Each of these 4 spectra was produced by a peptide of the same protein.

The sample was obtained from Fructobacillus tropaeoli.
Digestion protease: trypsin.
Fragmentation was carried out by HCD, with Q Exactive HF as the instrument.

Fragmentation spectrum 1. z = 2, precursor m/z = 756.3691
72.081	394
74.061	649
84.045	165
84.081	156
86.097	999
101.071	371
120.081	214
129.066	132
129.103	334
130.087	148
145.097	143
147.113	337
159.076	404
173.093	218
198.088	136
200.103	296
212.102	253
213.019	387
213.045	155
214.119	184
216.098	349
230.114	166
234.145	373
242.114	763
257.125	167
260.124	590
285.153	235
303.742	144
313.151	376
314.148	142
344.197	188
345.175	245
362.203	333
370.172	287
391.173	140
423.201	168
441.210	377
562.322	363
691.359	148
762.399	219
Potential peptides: {"TGTAGAQYAESIQSK": "99%"}
Annotated peaks: 74.06: a1 | 84.05: Imm-E-H2O | 84.08: Imm-K-NH3 | 86.10: Imm-L/I | 101.07: Imm-Q | 129.07: internal-AG | 129.10: y1-H2O | 130.09: y1-NH3 | 145.10: internal-TA-CO | 147.11: y1 | 159.08: b2 | 173.09: internal-TA | 198.09: internal-QS-H2O | 200.10: internal-AQ | 212.10: internal-GTA-H2O | 216.10: internal-QS | 230.11: internal-GTA | 234.15: y2 | 242.11: b3-H2O | 257.13: internal-GAQ | 260.12: b3 | 313.15: b4-H2O | 344.20: y3-H2O | 345.18: y3-NH3 | 362.20: y3 | 370.17: b5-H2O | 441.21: b6-H2O | 562.32: y5 | 691.36: y6 | 762.40: y7

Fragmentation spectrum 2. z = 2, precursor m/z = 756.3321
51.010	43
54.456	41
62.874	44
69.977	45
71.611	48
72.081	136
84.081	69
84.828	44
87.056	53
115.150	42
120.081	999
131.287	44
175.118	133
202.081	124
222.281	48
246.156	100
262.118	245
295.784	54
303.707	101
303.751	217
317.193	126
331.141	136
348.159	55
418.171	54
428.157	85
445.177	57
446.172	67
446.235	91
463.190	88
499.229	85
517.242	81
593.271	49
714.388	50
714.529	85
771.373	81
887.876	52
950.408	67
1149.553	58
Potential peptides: {"GGFNSVDGGQM[Oxidation]EAAR": "99%"}
Annotated peaks: 72.08: Imm-V | 87.06: a2 | 120.08: Imm-F | 175.12: y1 | 202.08: internal-NS | 246.16: y2 | 262.12: b3 | 317.19: y3 | 446.24: y4 | 463.19: b5 | 593.27: y5 | 771.37: y8-CH4SO | 950.41: y9

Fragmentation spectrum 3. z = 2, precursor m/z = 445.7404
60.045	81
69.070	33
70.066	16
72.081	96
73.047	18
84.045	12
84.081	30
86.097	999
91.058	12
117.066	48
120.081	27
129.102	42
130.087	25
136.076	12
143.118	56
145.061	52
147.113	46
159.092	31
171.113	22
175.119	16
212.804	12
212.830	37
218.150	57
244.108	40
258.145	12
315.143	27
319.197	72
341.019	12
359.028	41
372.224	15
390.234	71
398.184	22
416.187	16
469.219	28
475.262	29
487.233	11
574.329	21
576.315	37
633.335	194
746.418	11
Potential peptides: {"SGIGWATAK": "99%"}
Annotated peaks: 60.05: a1 | 84.08: Imm-K-NH3 | 86.10: Imm-L/I | 117.07: a2 | 129.10: y1-H2O | 130.09: y1-NH3 | 143.12: internal-GI-CO | 145.06: b2 | 147.11: y1 | 159.09: Imm-W | 171.11: internal-GI | 218.15: y2 | 244.11: internal-GW | 258.15: b3 | 315.14: internal-GWA | 319.20: y3 | 372.22: y4-H2O | 390.23: y4 | 576.32: y5 | 633.34: y6 | 746.42: y7

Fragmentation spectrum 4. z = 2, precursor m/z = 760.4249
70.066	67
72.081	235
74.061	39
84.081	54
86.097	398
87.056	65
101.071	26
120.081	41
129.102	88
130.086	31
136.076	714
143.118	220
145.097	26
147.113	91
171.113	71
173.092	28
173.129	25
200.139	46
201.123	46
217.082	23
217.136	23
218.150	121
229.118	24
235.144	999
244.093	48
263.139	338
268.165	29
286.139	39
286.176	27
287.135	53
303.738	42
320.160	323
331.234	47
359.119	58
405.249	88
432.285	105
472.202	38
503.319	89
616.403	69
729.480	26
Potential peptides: {"YVGIDQDILATIAK": "99%"}
Annotated peaks: 72.08: Imm-V | 74.06: Imm-T | 84.08: Imm-K-NH3 | 86.10: Imm-L/I | 101.07: Imm-Q | 129.10: y1-H2O | 130.09: y1-NH3 | 136.08: Imm-Y | 143.12: internal-GI-CO | 145.10: internal-AT-CO | 147.11: y1 | 171.11: internal-GI | 173.09: internal-AT | 200.14: y2-H2O | 201.12: y2-NH3 | 218.15: y2 | 229.12: internal-ID | 235.14: a2 | 244.09: internal-DQ | 263.14: b2 | 268.17: internal-LAT-H2O | 286.14: internal-GID | 286.18: internal-LAT | 320.16: b3 | 331.23: y3 | 359.12: internal-DQD | 432.29: y4 | 472.20: internal-IDQD | 503.32: y5 | 616.40: y6 | 729.48: y7

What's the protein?
Glutamine-binding protein/glutamine transport system permease (FTRO_0060550, A0A3F3HFX7).

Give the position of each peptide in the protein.
YVGIDQDILATIAK (53-66), SGIGWATAK (117-125), TGTAGAQYAESIQSK (144-158), GGFNSVDGGQMEAAR (375-389).

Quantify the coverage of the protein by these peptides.
53/482 residues (11%).